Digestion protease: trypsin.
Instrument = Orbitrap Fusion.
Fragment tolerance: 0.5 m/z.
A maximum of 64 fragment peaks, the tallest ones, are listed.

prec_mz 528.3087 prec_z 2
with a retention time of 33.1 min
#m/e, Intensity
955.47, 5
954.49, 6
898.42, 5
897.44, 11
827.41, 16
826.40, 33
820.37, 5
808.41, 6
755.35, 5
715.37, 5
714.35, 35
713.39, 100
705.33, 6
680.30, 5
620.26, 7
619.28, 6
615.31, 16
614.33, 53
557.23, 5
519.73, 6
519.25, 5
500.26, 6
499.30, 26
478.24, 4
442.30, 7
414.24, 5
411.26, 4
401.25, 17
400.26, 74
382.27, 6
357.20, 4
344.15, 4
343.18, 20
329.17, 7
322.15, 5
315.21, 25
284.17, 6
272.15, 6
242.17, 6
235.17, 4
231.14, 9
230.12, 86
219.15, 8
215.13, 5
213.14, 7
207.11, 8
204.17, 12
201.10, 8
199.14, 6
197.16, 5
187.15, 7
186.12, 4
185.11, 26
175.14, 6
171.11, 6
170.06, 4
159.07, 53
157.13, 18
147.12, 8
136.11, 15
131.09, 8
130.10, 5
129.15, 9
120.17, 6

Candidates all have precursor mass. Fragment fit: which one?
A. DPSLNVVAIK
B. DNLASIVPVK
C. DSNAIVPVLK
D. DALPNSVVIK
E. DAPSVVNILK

The answer is B.

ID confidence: 95%
Fragment ions:
129.15: y1-H2O
147.12: y1
213.14: b2-NH3
230.12: b2
315.21: a3
343.18: b3 or y3
414.24: b4
442.30: y4
614.33: b6
615.31: b6 iso1
713.39: y7 or b7
826.40: y8
827.41: y8 iso1